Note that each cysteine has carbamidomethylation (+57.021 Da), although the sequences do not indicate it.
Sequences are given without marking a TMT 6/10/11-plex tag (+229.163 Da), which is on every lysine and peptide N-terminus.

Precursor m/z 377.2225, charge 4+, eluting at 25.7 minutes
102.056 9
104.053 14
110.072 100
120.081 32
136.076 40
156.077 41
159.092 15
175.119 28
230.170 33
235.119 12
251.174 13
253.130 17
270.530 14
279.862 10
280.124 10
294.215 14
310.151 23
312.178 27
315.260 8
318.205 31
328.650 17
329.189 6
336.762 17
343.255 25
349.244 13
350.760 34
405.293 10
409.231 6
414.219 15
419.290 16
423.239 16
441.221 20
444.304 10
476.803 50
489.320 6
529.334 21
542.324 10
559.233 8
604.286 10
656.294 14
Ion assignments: 156.077 y1 +H, 253.130 y2 +P, 310.151 y3 +G, 423.239 y4 +L, 294.215 b1++ +K, 350.760 b2++ +L, 419.290 b3++ +H, 279.862 b3+++, 476.803 b4++ +D, 318.205 b4+++, 542.324 b5++ +M, 235.119 y2-H2O, 104.053 immonium M, 110.072 immonium H, 230.170 cleaved tag
Best hit: KLHDMLGPH, probability 0.99
Modified residues: only the fixed ones
Molecular formula: C62[13C]8H114N16[15N]2O16S
Species: Rattus norvegicus
Measured neutral mass: 1504.861 Da
Specificity: one end was not made by the enzyme
Order taken from the database: none

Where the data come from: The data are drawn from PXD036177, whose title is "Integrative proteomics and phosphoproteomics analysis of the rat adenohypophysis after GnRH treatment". The sample was taken from Rattus norvegicus. Recorded for this sample: material: adenohypophysis; multiplexed conditions: negative control and GnRH (gonadorelin) treated. Proteins were digested with trypsin. Fragmentation by HCD; spectra measured on Q Exactive HF.